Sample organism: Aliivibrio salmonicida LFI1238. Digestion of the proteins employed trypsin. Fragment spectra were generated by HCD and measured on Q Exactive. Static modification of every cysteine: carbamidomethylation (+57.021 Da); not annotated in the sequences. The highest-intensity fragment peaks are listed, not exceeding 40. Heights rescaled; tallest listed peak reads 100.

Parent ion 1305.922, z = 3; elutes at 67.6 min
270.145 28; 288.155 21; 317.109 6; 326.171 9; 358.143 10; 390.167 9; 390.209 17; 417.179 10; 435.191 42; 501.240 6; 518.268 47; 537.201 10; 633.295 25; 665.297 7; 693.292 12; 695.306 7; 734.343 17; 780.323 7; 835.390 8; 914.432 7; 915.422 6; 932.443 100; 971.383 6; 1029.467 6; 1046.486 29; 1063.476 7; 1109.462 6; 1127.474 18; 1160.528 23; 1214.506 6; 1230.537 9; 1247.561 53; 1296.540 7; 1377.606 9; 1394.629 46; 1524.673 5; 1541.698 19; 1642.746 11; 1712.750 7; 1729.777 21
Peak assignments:
390.209: y3 +TNR
518.268: y4 +Q
633.295: y5 +D
734.343: y6 +T
835.390: y7 +T
932.443: y8 +P
1046.486: y9 +N
1160.528: y10 +N
1247.561: y11 +S
1394.629: y12 +F
1541.698: y13 +F
1642.746: y14 +T
1729.777: y15 +S
288.155: b3 +SSL
435.191: b4 +M(ox)
695.306: b6 +PY
971.383: b8 +EM(ox)
1127.474: b10 +GV
1214.506: b11 +S
501.240: y4-17
914.432: y8-18
915.422: y8-17
1029.467: y9-17
1230.537: y11-17
1377.606: y12-17
1524.673: y13-17
1712.750: y15-17
270.145: b3-18
417.179: b4-18
1063.476: b10-64
1109.462: b10-18
317.109: internal-NSD
390.167: internal-PYE
537.201: internal-M(ox)PYE
693.292: internal-PYEM(ox)GV
Top hit: SSLM(ox)PYEM(ox)GVSSINSDLETLSTFFSNNPTTDQTNR
Estimated confidence: confident
PTMs: oxidation on M4 and oxidation on M8
Monoisotopic mass: 3914.7462 Da
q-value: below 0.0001
Protein: Methyl-accepting chemotaxis protein (VSAL_II0170, B6EQF2)
Location: 79-113
Protein's organism: Aliivibrio salmonicida
Neutral mass: 3914.744 Da